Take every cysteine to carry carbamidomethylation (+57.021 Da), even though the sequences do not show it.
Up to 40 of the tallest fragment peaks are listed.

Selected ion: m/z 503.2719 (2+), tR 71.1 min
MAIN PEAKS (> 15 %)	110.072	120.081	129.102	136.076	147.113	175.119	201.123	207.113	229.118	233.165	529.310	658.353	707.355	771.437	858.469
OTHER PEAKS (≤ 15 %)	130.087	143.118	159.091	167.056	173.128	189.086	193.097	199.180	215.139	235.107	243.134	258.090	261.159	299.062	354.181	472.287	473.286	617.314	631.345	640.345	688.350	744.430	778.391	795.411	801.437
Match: FSIEGPSLR
ID confidence: 99%
Modified residues: none | Formula: C45H72N12O14 | Mass error: +0.2 ppm | Share of listed intensity explained: 51% | Bonds covered: 6 of 8 | Protein: Uncharacterized protein (GEV33_002121, A0A8J6HU22) | Protein positions: 739-747 | Species: Tenebrio molitor | Observed mass: 1004.529 Da | Stretches of unproven order: P6-L8
Assignments:
120.08 Imm-F
201.12 internal SI
529.31 y5
658.35 y6
175.12 y1
858.47 y8
771.44 y7
207.11 a2
173.13 internal SI-CO
235.11 b2
215.14 internal IE-CO
472.29 y4
243.13 internal IE
640.35 y6-H2O

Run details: The sample was prepared from Tenebrio molitor. Experimental condition: material: ovary; time: 1 days post-eclosion. The peptides result from digestion with trypsin. Mass spectrometer Q Exactive HF, fragmentation HCD.